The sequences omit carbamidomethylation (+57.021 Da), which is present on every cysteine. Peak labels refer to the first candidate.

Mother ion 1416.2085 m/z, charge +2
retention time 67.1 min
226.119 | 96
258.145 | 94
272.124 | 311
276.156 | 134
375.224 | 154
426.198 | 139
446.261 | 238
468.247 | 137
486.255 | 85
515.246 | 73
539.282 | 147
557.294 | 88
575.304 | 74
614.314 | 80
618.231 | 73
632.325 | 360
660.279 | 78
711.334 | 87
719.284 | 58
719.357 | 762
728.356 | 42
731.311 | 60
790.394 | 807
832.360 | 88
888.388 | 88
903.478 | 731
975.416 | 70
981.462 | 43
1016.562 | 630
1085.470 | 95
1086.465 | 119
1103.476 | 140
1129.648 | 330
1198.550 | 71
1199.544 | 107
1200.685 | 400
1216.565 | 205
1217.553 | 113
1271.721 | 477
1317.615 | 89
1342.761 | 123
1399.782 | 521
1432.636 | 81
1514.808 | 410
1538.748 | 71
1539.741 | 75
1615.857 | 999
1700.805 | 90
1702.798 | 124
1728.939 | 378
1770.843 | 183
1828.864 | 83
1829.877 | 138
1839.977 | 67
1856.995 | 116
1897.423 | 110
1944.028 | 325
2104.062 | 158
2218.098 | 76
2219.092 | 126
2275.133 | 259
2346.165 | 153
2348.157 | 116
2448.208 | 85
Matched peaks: {"276.156": "y2", "375.224": "y3", "446.261": "y4", "575.304": "y5", "632.325": "y6", "719.357": "y7", "790.394": "y8", "903.478": "y9", "1016.562": "y10", "1129.648": "y11", "1200.685": "y12", "1271.721": "y13", "1342.761": "y14", "1399.782": "y15", "1514.808": "y16", "1615.857": "y17", "1728.939": "y18", "1856.995": "y19", "1944.028": "y20", "2104.062": "y21", "2218.098": "y22", "2275.133": "y23", "2346.165": "y24", "272.124": "b3", "486.255": "b5", "557.294": "b6", "614.314": "b7", "728.356": "b8", "888.388": "b9", "975.416": "b10", "1103.476": "b11", "1216.565": "b12", "1317.615": "b13", "1432.636": "b14", "258.145": "y2-18", "1839.977": "y19-17", "468.247": "b5-18", "539.282": "b6-18", "711.334": "b8-17", "1085.470": "b11-18", "1198.550": "b12-18", "1199.544": "b12-17", "1086.465": "b11-18 isotope", "2219.092": "y22 isotope"}
Sequences that fit:
1. DGVLTAGNCSQITDGAAALLLASGEAVEK	0.99
Calculated monoisotopic mass: 2830.4019 Da | Intensity explained: 85% | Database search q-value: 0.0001 | Protein: Acetyl-CoA acetyltransferase (phaA, P73825) | Residues: 242-270 | Neutral mass: 2830.402 Da | Stretches of unproven order: D1-V3, L4-T5, E28-K29

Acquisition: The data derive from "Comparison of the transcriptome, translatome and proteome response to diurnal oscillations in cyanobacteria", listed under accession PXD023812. Sample: Synechocystis sp. PCC 6803 substr. GT-I. Sample details: strain: PCC 6803 substrain GT-I; material: cells; medium: BG-11; setting: turbidostat photobioreactor, artificial day-night light regime, 7% CO2. Peptides were produced with trypsin as the protease. For these measurements the instrument was Q Exactive HF and fragmentation was done by HCD.